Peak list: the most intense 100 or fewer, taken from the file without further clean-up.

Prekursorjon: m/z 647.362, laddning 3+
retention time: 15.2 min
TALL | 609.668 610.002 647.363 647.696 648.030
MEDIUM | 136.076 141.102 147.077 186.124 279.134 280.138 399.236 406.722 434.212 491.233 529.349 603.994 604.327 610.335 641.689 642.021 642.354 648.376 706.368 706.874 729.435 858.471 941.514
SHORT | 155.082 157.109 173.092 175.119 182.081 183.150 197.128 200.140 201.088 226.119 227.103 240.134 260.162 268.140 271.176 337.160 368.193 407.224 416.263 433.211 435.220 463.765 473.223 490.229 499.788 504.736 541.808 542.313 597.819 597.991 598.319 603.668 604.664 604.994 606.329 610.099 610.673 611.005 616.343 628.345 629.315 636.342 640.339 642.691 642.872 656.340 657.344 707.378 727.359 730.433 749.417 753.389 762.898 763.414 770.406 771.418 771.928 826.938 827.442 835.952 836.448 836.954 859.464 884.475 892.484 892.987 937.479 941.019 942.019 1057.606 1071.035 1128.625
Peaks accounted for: 271.176 is y2-NH3; 399.236 is b3; 406.722 is b6++; 407.224 is b6++ isotope; 416.263 is y3; 529.349 is y4; 541.808 is b9++; 542.313 is b9++ isotope; 597.819 is b10-NH3++; 606.329 is b10++; 628.345 is a5; 641.689 is precursor-NH3+++; 642.021 is precursor-NH3+++ isotope; 642.354 is precursor-NH3+++ 2nd isotope; 642.691 is precursor-NH3+++ 3rd isotope; 642.872 is y11++; 647.363 is precursor+++; 647.696 is precursor+++ isotope; 648.030 is precursor+++ 2nd isotope; 656.340 is b5; 657.344 is b5 isotope; 706.368 is b12++; 706.874 is b12++ isotope; 707.378 is b12++ 2nd isotope; 729.435 is y6; 730.433 is y6 isotope; 762.898 is b13++; 771.418 is y13++; 826.938 is b14++; 827.442 is b14++ isotope; 835.952 is y14++; 836.448 is y14++ isotope; 836.954 is y14++ 2nd isotope; 858.471 is y7; 892.484 is y15++; 892.987 is y15++ isotope; 937.479 is b8-NH3; 1057.606 is y9; 1128.625 is y10
Possible identities: {"RLEQERAAKEAEIQRL": "99%"}
Mods: none | Formula: C81H142N28O27 | Monoisotopic mass: 1939.0599 Da | Matched intensity: 54% | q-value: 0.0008 | Protein match: OmpA-like domain-containing protein (NITMOv2_2507, A0A0K2GD97) | Protein positions: 338-353 | Species: Nitrospira moscoviensis | Peptide ends: one end was not made by the enzyme

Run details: The sample is from Nitrospira moscoviensis. The sample: strain: M-1; genome: NZ_CP011801.1; material: cells; medium: NOB mineral salts medium with nitrite; setting: membrane bioreactor, steady state; extract: membrane protein fraction (DDM solubilised). Digestion protease: chymotrypsin. Recorded on Q Exactive.